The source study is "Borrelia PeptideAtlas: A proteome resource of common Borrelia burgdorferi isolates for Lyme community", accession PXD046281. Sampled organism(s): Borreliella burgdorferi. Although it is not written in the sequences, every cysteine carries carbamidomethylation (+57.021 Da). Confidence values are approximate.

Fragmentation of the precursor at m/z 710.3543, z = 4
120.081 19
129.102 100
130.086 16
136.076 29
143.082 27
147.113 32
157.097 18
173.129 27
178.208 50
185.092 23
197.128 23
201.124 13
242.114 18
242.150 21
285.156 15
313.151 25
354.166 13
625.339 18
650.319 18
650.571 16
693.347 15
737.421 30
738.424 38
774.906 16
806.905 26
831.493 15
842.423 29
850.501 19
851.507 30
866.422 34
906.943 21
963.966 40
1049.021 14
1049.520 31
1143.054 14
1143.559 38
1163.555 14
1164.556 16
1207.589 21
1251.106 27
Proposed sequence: no confident match